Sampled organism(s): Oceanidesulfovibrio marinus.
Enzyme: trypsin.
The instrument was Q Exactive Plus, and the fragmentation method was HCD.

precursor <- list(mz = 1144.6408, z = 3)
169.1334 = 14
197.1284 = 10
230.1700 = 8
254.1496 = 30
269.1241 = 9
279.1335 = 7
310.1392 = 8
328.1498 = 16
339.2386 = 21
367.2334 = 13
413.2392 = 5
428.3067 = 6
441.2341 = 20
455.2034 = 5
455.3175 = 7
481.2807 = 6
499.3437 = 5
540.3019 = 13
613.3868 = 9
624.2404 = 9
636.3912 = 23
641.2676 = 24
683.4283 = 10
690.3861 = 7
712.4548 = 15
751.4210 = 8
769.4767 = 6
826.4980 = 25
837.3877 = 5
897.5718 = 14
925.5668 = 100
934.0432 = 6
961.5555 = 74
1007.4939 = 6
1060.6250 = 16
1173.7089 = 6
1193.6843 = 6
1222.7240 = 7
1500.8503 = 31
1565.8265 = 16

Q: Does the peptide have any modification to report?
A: Yes, this peptide carries a TMT 6/10/11-plex tag on the N-terminus and a TMT 6/10/11-plex tag on K27.

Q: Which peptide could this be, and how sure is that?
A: [+229.1629]-VVANVGGVPGNWGEPVGLPTEIVPLDK[+229.1629]PY
ID confidence: 99%

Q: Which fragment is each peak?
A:
- 169.1334: VP-CO internal
- 197.1284: VP internal
- 230.1700: intact tag
- 254.1496: GVP internal
- 269.1241: PGN internal
- 279.1335: y2
- 310.1392: PTE-H2O internal
- 328.1498: PTE internal
- 367.2334: PVGL internal
- 428.3067: b2
- 441.2341: LPTE internal
- 455.2034: PGNW internal
- 455.3175: K[+229.1629]P internal
- 481.2807: y6++
- 499.3437: b3
- 540.3019: PTEIV internal
- 613.3868: b4
- 636.3912: y3
- 641.2676: PGNWGE internal
- 683.4283: PLDK[+229.1629] internal
- 712.4548: b5
- 751.4210: y4
- 769.4767: b6
- 826.4980: b7
- 897.5718: a8
- 925.5668: b8
- 934.0432: y15++
- 961.5555: y6
- 1060.6250: y7
- 1173.7089: y8
- 1193.6843: b11
- 1500.8503: y11
- 1565.8265: b14

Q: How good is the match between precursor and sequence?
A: Calculated m/z 1144.6375 implies an error of +2.9 ppm.